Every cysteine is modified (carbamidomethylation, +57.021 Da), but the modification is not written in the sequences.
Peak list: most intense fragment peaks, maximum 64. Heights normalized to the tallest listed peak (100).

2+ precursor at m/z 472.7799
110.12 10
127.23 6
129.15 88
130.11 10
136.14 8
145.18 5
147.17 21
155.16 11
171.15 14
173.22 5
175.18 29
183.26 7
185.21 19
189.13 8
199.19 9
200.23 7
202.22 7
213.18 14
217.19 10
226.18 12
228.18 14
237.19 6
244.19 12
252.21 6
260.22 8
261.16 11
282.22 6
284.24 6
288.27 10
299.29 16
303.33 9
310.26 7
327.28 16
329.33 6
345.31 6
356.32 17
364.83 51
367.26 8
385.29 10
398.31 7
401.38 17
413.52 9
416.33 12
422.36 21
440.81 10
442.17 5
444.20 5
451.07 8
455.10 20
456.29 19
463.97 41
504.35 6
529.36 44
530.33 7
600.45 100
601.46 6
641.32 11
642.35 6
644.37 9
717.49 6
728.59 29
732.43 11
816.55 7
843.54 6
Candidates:
#1 (ac)-SSALAGIRK, 0.85
#2 TDKAQLLR, 0.05
Another sequence also explains some of the peaks.
Elemental formula: C40H73N13O13
Calculated mass: 943.5451 Da
Explained intensity: 41%
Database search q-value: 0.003
Fragment ions (top candidate):
110.12 10 ?
127.23 6 ?
129.15 88 y1-H2O
130.11 10 b1
136.14 8 ?
145.18 5 ?
147.17 21 y1
155.16 11 ?
171.15 14 ?
173.22 5 ?
175.18 29 ?
183.26 7 ?
185.21 19 ?
189.13 8 a2
199.19 9 b2-H2O
200.23 7 ?
202.22 7 ?
213.18 14 ?
217.19 10 b2
226.18 12 ?
228.18 14 ?
237.19 6 ?
244.19 12 ?
252.21 6 ?
260.22 8 a3
261.16 11 ?
282.22 6 ?
284.24 6 ?
288.27 10 b3
299.29 16 ?
303.33 9 y2
310.26 7 ?
327.28 16 ?
329.33 6 y6^2
345.31 6 ?
356.32 17 ?
364.83 51 y7^2
367.26 8 ?
385.29 10 ?
398.31 7 y3-H2O
401.38 17 b4
413.52 9 ?
416.33 12 y3
422.36 21 ?
440.81 10 ?
442.17 5 ?
444.20 5 ?
451.07 8 ?
455.10 20 ?
456.29 19 ?
463.97 41 prec-H2O^2
504.35 6 ?
529.36 44 b6
530.33 7 b6 M+1
600.45 100 ?
601.46 6 ?
641.32 11 ?
642.35 6 ?
644.37 9 ?
717.49 6 ?
728.59 29 y7
732.43 11 ?
816.55 7 ?
843.54 6 ?

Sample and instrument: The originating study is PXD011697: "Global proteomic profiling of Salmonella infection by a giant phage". The material is from Salmonella phage SPN3US. Conditions of this sample: material: cells; medium: M9CA medium with glucose. The proteins had been digested by trypsin. The instrument used was Orbitrap Fusion Lumos. Fragment m/z values are accurate only to about 0.5.